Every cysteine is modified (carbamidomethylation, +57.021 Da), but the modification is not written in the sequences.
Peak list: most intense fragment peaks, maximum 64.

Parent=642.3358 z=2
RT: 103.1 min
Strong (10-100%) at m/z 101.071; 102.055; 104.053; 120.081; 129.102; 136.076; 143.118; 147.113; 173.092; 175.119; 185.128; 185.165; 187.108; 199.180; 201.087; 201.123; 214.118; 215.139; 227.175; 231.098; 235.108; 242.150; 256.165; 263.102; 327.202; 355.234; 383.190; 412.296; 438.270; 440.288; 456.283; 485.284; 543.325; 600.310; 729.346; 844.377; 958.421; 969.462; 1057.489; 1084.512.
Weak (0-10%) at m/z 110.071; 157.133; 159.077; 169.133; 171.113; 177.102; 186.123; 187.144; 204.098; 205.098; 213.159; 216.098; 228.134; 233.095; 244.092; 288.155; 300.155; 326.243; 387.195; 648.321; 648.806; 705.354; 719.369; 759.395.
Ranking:
* LLVNDEDPNVR (0.99)
Modifications: none; Theoretical neutral mass: 1282.6517 Da; Mass error: +4.1 ppm; Intensity explained: 44%
Annotation: {"b2": 227.175, "a2": 199.180, "y4": 485.284, "y8": 958.421, "internal LVN": 327.202, "y9": 1057.489, "y1": 175.119, "y7": 844.377, "y5": 600.310, "y6": 729.346, "b4": 440.288, "imm E": 102.055, "b3": 326.243}

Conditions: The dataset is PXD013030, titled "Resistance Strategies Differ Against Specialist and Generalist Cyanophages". Recorded for this sample: organism: Synechococcus; treatment: cyanophage infection. Proteolysis: trypsin. Data were collected with HCD fragmentation on Q Exactive.